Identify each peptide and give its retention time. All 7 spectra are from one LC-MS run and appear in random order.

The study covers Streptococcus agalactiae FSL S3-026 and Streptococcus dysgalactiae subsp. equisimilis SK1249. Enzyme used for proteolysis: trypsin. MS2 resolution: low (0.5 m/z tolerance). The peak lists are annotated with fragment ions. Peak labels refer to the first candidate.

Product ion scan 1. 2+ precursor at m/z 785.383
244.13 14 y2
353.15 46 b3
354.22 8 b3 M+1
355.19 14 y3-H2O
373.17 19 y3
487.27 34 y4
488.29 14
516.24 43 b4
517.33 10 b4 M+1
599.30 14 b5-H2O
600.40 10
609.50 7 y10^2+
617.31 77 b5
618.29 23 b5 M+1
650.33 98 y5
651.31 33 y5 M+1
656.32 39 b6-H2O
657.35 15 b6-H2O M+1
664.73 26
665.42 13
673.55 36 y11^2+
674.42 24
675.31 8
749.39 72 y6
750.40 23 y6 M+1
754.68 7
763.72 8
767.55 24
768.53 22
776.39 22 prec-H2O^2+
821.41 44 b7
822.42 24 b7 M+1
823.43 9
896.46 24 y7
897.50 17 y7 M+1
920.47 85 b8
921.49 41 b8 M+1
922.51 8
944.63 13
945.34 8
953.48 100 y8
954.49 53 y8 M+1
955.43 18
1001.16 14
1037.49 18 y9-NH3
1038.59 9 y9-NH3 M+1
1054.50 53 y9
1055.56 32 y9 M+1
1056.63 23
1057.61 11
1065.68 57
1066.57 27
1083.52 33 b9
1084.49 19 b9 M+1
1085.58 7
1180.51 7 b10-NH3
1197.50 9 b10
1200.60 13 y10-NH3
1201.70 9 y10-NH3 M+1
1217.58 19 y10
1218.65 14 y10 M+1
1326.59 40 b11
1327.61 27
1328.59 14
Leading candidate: (pyro)-QIQYTGFVYNEPK, very high, 99%
RT (min): 65.0

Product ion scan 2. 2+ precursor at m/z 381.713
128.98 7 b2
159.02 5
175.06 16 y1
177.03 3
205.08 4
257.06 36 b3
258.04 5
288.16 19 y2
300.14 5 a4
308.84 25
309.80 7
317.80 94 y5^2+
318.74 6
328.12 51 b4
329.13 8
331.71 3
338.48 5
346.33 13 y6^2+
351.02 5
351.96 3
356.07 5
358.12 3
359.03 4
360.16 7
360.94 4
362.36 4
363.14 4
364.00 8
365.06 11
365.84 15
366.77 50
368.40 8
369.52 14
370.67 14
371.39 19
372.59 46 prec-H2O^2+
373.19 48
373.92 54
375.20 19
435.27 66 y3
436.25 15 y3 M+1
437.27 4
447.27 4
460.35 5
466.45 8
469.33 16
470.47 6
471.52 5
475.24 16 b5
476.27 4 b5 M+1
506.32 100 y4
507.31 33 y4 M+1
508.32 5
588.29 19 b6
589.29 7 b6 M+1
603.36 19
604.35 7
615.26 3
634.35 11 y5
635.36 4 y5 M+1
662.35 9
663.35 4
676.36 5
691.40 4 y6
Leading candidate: AGQAFLR, high, 90%
RT (min): 37.9

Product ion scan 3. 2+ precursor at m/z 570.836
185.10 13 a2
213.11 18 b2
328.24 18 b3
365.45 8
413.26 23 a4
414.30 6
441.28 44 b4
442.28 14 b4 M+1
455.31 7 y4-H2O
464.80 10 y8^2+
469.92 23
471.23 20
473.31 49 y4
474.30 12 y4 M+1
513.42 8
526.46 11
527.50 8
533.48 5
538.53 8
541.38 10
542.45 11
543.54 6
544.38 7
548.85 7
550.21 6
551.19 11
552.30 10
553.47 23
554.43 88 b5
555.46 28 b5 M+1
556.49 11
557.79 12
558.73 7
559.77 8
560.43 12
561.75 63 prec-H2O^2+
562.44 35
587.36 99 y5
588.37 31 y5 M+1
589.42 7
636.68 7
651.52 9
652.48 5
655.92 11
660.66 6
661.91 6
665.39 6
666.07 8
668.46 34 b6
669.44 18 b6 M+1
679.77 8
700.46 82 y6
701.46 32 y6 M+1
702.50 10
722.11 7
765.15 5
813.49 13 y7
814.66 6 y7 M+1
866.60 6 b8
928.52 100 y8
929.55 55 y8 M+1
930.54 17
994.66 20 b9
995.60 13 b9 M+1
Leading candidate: LVDIINPTQK, very high, 99%
RT (min): 49.7

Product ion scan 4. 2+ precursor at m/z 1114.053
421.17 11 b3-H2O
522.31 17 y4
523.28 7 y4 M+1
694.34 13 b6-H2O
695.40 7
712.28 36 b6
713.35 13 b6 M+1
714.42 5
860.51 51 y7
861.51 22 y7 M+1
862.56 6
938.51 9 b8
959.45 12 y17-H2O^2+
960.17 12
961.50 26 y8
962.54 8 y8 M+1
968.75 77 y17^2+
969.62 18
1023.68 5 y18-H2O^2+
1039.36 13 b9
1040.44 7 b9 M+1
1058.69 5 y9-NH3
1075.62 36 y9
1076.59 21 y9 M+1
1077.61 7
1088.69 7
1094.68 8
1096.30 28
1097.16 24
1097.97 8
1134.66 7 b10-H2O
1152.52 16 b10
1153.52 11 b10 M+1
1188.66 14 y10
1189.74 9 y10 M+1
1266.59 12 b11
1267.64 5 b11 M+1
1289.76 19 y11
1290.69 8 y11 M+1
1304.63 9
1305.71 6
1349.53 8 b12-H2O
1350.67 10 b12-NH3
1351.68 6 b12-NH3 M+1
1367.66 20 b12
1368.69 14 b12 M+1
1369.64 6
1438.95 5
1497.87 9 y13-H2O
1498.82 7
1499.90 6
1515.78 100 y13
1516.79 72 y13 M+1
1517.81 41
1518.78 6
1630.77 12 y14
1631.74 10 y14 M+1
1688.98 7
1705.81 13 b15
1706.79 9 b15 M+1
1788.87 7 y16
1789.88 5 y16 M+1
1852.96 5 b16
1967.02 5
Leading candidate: YQFGTDPETLNTPQIFIDK, very high, 99%
RT (min): 67.9

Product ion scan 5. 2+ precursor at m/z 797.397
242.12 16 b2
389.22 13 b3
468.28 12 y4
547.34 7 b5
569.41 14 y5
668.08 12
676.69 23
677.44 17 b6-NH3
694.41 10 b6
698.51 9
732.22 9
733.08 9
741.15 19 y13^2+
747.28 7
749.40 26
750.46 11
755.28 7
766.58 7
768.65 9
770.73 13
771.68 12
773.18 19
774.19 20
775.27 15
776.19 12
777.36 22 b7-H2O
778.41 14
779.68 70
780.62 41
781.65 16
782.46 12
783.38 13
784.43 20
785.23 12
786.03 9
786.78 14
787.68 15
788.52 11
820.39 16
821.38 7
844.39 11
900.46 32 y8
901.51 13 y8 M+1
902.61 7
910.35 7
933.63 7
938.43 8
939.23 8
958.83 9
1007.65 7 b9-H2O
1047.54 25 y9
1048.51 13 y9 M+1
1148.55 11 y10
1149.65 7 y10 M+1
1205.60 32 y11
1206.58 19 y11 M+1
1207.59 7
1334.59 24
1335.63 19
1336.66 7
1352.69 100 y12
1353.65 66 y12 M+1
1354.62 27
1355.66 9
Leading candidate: IQFGTFTTETSFSK, very high, 99%
RT (min): 61.3

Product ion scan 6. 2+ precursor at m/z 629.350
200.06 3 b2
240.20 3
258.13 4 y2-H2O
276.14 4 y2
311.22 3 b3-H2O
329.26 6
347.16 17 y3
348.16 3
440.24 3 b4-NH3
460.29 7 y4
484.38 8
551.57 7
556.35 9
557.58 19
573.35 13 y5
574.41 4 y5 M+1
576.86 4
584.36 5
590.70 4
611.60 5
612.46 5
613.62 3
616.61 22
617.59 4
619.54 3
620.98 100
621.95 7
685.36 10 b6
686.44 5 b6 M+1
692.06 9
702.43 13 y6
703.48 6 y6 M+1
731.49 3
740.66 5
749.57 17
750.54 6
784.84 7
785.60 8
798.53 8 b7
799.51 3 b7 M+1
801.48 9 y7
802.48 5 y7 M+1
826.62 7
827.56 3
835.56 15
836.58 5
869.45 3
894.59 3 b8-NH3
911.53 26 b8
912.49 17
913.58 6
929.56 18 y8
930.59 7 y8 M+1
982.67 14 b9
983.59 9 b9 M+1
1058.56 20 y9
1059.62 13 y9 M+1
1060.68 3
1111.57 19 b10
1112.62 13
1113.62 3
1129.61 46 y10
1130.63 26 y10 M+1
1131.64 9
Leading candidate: KAEQVELIAEK, high, 90%
RT (min): 38.4

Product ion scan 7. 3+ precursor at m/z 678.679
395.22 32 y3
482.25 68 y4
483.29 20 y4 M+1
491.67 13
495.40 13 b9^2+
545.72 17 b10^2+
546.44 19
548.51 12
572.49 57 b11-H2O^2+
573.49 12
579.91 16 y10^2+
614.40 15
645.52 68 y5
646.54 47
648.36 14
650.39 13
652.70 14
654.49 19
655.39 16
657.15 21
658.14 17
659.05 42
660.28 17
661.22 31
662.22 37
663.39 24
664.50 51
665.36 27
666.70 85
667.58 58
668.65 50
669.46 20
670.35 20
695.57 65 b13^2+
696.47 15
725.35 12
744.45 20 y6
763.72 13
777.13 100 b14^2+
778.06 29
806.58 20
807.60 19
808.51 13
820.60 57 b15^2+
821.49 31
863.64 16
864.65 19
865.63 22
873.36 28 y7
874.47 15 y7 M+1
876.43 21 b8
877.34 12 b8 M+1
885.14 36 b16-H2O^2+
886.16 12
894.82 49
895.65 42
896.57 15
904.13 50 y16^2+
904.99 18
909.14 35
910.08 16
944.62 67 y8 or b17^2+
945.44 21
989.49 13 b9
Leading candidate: NITM(ox)TEGILTAEVYSFTK, very high, 99%
RT (min): 76.0